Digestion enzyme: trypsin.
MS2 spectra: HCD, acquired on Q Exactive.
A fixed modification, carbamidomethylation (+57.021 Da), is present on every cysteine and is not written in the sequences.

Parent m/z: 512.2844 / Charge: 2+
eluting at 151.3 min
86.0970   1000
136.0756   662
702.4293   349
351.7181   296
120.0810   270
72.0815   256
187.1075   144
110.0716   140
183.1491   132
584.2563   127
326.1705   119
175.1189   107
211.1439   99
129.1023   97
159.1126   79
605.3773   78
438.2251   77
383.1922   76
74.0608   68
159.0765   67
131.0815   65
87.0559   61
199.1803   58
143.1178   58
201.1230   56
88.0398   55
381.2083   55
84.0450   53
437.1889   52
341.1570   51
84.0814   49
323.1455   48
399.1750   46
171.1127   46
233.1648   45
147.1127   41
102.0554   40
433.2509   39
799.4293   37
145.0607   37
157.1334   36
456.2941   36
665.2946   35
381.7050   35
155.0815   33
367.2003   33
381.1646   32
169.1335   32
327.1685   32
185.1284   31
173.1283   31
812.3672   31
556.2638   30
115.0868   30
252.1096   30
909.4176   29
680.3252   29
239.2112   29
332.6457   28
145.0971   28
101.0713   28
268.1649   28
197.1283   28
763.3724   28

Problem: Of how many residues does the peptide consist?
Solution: A total of 9 residues.

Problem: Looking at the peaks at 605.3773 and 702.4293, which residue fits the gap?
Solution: The observed gap, 97.0520, agrees with the residue mass of proline (P), 97.0528.

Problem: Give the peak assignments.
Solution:
* 175.12 = y1
* 605.38 = y5
* 702.43 = y6
* 351.72 = y6++
* 433.25 = y7++
* 159.08 = b2
* 131.08 = a2
* 143.12 = int GL-CO
* 155.08 = int PG
* 171.11 = int GL
* 268.16 = int PGL
* 86.10 = L/I immonium
* 120.08 = F immonium
* 136.08 = Y immonium

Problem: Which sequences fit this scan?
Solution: SAYPGLLFR (good, 90%)

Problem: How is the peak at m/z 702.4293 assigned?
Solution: m/z 702.4293 is assigned as y6, that is, the last 6 residues (PGLLFR), charge 1+.

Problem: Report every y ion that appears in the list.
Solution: y1, y5, y6 and y7.

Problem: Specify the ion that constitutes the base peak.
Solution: m/z 86.0970 is L/I immonium: the immonium ion of leucine or isoleucine.